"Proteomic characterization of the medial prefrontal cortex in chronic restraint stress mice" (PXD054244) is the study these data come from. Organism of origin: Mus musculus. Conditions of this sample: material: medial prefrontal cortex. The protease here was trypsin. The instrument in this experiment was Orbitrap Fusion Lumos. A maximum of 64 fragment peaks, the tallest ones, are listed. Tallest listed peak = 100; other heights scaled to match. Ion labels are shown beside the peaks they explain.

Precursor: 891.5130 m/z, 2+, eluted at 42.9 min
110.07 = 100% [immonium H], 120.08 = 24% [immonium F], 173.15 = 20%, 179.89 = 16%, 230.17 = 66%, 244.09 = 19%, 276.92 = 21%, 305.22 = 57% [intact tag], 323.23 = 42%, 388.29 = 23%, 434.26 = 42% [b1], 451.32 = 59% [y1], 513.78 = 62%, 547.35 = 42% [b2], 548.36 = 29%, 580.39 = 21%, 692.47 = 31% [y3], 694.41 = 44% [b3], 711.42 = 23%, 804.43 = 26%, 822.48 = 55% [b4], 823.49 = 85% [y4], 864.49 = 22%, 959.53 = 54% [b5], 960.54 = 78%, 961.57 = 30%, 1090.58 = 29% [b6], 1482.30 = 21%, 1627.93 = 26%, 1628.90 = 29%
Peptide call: (+304.21)-ELFQHMLQK(+304.21), probability 90%
Modifications: a TMTpro tag on the N-terminus and a TMTpro tag on K9
Molecular formula: C69[13C]14H134N16[15N]4O20S
Calculated mass: 1781.0155 Da
Bonds covered: 7 of 8
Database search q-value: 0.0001
Taxon: Mus musculus
Order not fixed by the main ion series: L7-Q8